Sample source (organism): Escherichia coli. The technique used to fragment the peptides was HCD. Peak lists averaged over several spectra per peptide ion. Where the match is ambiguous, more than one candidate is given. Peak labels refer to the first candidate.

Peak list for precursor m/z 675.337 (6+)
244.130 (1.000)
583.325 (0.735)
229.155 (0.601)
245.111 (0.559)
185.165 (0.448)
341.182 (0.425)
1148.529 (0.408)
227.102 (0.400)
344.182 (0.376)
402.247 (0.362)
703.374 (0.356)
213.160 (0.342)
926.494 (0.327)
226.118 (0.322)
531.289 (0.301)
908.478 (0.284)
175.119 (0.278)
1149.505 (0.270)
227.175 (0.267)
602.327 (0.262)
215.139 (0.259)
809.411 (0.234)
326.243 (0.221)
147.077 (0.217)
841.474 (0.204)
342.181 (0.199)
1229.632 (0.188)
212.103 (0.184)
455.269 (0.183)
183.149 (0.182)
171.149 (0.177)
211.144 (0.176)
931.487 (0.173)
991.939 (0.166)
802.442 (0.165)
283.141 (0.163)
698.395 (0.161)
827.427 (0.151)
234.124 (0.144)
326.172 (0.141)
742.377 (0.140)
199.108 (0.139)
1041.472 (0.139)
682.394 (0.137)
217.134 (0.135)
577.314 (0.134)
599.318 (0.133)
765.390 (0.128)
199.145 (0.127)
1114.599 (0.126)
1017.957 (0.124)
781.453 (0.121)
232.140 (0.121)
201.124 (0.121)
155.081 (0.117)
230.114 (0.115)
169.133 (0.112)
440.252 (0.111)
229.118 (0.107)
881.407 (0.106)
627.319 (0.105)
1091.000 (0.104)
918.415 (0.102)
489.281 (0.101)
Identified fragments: 175.12 [y1]; 232.14 [y2]; 234.12 [a2]; 283.14 [internal PQG]; 402.25 [y4]; 531.29 [y5]; 602.33 [y6]; 703.37 [y7]; 802.44 [y8]; 931.49 [y9]; 991.94 [b17^2]; 1041.47 [b18^2]; 1091.00 [b19^2]; 1148.53 [b20^2]
Potential peptides:
#1 NFDNMREDEGLADRATFVVDPQGIIQAIEVTAEGIGR (highly likely)
Mods: none | Formula: C173H276N50O60S | Bonds covered: 12 of 36 | Protein's organism: Escherichia coli | Residues the ladder does not order: N1-F17, P21-I28, G34-I35